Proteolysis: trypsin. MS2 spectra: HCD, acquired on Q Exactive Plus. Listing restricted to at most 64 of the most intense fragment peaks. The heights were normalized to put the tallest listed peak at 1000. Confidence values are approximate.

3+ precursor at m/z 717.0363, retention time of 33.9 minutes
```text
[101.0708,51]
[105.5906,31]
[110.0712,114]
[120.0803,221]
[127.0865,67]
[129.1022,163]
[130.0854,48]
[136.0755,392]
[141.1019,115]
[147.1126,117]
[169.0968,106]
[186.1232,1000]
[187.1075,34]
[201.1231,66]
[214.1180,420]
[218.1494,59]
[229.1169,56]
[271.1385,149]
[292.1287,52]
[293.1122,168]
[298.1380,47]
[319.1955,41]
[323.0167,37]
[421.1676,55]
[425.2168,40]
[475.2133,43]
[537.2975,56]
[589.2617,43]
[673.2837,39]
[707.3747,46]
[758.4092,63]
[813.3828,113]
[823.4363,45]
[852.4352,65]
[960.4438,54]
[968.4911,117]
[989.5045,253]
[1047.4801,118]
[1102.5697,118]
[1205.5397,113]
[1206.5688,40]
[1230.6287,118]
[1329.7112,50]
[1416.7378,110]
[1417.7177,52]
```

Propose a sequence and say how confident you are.
NVGAYEVSVQLHSEVFATAK (99%)

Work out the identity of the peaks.
101.0708 → Imm-Q
110.0712 → Imm-H
120.0803 → Imm-F
129.1022 → y1-H2O
130.0854 → y1-NH3
136.0755 → Imm-Y
147.1126 → y1
186.1232 → a2
187.1075 → y4-NH3^2
201.1231 → y2-NH3
214.1180 → b2
218.1494 → y2
229.1169 → internal EV
271.1385 → b3
292.1287 → internal GAY
293.1122 → internal YE
319.1955 → y3
421.1676 → internal GAYE
537.2975 → y5
758.4092 → y14^2
852.4352 → y8
968.4911 → y18^2
989.5045 → y9
1102.5697 → y10
1230.6287 → y11
1329.7112 → y12
1416.7378 → y13